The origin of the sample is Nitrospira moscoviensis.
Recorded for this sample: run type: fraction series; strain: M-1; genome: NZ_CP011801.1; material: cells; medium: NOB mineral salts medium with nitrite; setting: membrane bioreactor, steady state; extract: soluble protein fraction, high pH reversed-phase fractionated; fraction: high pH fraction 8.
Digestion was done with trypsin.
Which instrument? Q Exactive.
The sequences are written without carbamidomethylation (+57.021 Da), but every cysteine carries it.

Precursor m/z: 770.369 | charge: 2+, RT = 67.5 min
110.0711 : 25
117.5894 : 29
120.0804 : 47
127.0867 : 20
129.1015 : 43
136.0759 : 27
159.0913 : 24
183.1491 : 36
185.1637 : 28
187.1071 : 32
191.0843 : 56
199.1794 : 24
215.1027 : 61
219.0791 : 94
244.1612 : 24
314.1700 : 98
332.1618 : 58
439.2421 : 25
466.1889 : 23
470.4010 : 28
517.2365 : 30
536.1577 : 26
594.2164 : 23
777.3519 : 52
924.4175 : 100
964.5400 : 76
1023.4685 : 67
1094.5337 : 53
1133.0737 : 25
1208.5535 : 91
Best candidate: M[Oxidation]AINAVFSSWNGAR [0.90]
Chemical formula: C67H102N20O20S; Calculated mass: 1538.7300 Da; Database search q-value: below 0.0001; Source protein: Pyruvate, phosphate dikinase (ppdK, A0A0K2GF53); Position in protein: 210-223; Taxon: Nitrospira moscoviensis; Observed mass: 1538.723 Da; Stretches of unproven order: M1-A2, S8-R14
Assigned peaks:
777.3519	y7
924.4175	y8 +F
1094.5337	y10 +AV
1208.5535	y11 +N
219.0791	b2 +M[Oxidation]A
332.1618	b3 +I
517.2365	b5 +NA
191.0843	a2
120.0804	imm F
159.0913	imm W